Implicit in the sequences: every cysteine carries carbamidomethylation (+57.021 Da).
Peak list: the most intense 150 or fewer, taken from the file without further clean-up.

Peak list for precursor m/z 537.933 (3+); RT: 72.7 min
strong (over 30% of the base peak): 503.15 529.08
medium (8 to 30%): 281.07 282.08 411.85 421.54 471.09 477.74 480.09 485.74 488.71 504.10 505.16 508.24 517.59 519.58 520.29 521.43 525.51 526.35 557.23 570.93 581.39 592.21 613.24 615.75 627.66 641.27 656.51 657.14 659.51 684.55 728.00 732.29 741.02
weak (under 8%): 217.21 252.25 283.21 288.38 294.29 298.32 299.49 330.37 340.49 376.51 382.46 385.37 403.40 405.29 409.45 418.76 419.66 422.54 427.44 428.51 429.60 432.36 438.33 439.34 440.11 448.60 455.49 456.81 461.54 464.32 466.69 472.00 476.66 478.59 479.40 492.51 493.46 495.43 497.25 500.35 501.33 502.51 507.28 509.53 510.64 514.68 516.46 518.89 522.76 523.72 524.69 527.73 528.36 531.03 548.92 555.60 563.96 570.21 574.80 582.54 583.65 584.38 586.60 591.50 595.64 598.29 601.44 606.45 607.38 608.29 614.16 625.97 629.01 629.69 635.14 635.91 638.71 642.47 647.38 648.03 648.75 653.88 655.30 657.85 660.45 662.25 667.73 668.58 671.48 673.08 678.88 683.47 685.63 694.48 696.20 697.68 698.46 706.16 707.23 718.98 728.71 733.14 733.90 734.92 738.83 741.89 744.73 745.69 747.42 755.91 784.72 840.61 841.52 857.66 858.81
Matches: not identified

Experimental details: Organism(s): Mus musculus. The peptides come from proteins digested with trypsin. Instrument: LTQ Orbitrap Elite (fragmentation by CID). MS2 resolution: low (0.5 m/z tolerance).